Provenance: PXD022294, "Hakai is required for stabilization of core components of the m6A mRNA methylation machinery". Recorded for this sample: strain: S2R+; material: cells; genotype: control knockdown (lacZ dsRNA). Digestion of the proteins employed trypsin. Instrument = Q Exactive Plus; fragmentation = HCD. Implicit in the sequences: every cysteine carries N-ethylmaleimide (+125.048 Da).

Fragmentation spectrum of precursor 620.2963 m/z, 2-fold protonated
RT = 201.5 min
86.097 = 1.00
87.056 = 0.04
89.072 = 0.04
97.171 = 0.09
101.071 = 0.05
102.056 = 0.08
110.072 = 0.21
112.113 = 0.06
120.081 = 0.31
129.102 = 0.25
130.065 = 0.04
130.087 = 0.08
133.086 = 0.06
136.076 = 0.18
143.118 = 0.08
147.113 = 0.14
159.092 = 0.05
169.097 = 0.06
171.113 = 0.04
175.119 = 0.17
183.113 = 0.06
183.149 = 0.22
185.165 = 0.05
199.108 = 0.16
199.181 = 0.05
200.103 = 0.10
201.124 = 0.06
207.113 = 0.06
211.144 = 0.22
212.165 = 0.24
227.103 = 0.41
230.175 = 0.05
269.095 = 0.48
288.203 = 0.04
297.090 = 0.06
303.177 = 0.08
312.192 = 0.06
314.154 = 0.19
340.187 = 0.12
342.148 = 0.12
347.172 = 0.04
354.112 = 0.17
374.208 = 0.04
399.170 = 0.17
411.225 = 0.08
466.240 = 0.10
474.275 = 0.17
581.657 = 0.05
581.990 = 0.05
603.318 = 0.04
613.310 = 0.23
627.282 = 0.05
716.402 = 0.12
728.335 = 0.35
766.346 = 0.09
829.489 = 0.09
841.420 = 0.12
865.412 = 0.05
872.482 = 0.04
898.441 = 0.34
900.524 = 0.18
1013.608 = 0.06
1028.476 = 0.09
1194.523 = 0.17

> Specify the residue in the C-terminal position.
Arginine, i.e. R.

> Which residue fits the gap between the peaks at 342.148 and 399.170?
The gap amounts to 57.022; the matching residue is glycine (G) at residue mass 57.021.

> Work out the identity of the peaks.
ion	m/z
y1 +R	175.119
y2 +Q	303.177
y3 +Y	466.240
y4 +F	613.310
y5 +D	728.335
y6 +L	841.420
y7 +G	898.441
b2 +CL	342.148
b3 +G	399.170
b5 +LD	627.282
a2	314.154
L/I immonium	86.097
Q immonium	101.071
F immonium	120.081
Y immonium	136.076

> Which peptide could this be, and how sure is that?
CLGLDFYQR 0.99